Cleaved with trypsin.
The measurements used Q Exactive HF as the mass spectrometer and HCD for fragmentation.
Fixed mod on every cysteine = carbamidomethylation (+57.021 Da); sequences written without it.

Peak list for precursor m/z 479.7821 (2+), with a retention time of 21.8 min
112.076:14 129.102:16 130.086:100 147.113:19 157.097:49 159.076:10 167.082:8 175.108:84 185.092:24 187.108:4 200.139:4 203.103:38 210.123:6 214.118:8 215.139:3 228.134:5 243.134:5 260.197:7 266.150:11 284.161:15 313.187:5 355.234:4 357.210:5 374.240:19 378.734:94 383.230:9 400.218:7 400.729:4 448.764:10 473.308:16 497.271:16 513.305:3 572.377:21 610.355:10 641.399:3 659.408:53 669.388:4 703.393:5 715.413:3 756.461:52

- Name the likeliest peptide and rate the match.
  TTPSVVNIK (prob. 99%)

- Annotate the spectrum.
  {"y1-NH3+": 130.086, "y7++": 378.734, "a2+": 175.108, "y6+": 659.408, "y7+": 756.461, "b2+": 203.103, "b2-H2O+": 185.092, "y5+": 572.377, "y3+": 374.240, "y1+": 147.113, "internal PSVVN": 497.271, "y4+": 473.308, "y1-H2O+": 129.102, "internal PSV": 284.161, "internal PSV-H2O": 266.150, "internal PSVVNI": 610.355, "internal PSVV": 383.230, "internal VN": 214.118, "y2+": 260.197, "internal SVVN": 400.218, "y3-NH3+": 357.210, "internal VVN": 313.187, "internal NI": 228.134, "internal NI-CO": 200.139, "internal SV": 187.108, "y6-H2O+": 641.399}

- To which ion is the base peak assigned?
  You are looking at y1-NH3+ at m/z 130.086, which corresponds to the last residue (K), charge 1+ after loss of ammonia.

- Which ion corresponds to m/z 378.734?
  Identity of m/z 378.734: y7++ - the last 7 residues (PSVVNIK), charge 2+.

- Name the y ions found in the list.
  y1, y2, y3, y4, y5, y6 and y7.